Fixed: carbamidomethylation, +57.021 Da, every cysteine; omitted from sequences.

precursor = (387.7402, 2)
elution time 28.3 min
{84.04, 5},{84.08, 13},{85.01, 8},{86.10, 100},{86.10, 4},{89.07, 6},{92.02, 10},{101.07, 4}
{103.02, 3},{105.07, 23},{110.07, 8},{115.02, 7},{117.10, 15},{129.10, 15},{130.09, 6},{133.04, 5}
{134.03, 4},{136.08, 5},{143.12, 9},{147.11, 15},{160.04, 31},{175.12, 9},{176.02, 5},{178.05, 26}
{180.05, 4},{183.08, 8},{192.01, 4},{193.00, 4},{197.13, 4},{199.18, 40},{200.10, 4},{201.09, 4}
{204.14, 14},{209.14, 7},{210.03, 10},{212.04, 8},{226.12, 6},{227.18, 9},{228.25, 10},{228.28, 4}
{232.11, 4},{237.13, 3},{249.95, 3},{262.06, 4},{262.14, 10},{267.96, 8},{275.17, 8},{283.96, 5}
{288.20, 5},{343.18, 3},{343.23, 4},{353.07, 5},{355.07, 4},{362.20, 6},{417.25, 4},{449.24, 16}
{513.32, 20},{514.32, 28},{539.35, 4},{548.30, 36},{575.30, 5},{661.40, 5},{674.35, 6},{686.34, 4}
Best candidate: IIVSSAGK, probability 99%
Formula: C34H63N9O11
Theoretical neutral mass: 773.4647 Da
Precursor error: +1.5 ppm
Cleavages seen: 7 of 7
Residues the ladder does not order: none
Labelled peaks:
mz,ion
84.08,immonium K-NH3
86.10,immonium L/I
129.10,y1-H2O
130.09,y1-NH3
147.11,y1
199.18,a2
204.14,y2
227.18,b2
275.17,y3
362.20,y4
449.24,y5
548.30,y6
661.40,y7

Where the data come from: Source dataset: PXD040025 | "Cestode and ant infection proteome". Sample source (organism): Temnothorax nylanderi. The study asks how the cestode Anomotaenia brevis changes its ant intermediate host Temnothorax nylanderi, which lives longer and changes behaviour and colour when infected. Haemolymph proteomes of infected ants and uninfected ants were compared to find parasite-secreted proteins and shifts in host proteins. The digestion used trypsin. Note that the data were acquired on Q Exactive HF with HCD fragmentation.